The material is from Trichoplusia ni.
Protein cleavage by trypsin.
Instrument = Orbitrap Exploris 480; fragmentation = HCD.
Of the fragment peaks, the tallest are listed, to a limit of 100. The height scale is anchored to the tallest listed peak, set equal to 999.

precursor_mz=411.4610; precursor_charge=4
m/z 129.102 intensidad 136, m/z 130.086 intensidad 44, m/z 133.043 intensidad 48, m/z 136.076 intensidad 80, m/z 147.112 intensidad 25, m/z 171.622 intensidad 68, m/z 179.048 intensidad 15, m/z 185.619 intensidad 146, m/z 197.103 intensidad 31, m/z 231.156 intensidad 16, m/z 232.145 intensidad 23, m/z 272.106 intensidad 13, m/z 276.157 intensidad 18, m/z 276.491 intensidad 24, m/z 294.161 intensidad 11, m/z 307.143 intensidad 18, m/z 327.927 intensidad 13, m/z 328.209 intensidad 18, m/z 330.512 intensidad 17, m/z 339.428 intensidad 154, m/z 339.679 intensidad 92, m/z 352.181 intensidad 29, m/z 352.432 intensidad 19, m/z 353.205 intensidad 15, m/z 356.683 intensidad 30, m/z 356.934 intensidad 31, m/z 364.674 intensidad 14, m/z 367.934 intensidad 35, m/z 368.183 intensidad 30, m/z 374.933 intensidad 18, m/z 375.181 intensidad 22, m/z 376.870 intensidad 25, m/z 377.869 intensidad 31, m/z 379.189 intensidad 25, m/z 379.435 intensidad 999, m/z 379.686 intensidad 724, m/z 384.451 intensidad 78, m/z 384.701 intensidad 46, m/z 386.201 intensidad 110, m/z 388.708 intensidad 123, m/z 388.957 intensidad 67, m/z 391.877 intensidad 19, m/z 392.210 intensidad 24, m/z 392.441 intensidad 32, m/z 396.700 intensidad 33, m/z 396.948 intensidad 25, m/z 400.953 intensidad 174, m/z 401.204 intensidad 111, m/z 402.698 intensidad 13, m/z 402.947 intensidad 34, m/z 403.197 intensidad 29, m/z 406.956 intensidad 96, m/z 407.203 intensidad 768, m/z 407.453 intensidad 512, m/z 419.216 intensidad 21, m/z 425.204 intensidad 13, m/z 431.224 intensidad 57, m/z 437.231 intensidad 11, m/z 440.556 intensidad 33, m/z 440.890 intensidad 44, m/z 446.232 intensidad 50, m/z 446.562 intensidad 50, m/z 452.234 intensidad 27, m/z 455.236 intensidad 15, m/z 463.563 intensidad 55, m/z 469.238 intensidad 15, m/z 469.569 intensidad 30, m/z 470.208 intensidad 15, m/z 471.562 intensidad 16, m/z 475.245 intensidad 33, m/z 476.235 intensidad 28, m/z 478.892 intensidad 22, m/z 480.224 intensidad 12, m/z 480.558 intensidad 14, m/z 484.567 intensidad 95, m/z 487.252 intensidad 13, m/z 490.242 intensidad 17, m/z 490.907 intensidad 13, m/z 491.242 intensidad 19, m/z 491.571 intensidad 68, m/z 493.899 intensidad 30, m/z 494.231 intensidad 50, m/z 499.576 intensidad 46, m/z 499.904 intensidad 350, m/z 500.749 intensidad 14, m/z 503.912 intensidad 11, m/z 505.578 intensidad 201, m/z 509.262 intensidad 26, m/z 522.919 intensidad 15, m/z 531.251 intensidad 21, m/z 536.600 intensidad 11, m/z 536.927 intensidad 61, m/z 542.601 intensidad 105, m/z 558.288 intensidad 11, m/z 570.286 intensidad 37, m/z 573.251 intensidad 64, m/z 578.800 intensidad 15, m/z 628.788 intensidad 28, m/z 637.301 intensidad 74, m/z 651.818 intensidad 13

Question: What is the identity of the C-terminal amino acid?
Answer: K, that is, lysine.

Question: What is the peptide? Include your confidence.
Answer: GRRPARC(cam)YRYC(cam)K - 0.95

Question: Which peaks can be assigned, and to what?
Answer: prec-NH3++++ at 407.203, prec-NH3++++ isotope at 407.453, b3++ at 185.619, y1-H2O at 129.102, prec-H2O++++ at 406.956, imm(Y) at 136.076, y9++ at 637.301, b10+++ isotope at 446.562, b10+++ at 446.232, imm(C(cam)) at 133.043, b11+++ at 499.576, y1-NH3 at 130.086, b2-NH3 at 197.103, y9-NH3++ at 628.788, b8++ at 509.262, y1 at 147.112, b9+++ isotope at 392.210, b6+++ at 232.145, b7-NH3++ at 419.216, b9+++ at 391.877, y2 at 307.143, b3-NH3 at 353.205, b9-NH3++ at 578.800, y3 at 470.208, b8-NH3++ at 500.749, y9+++ at 425.204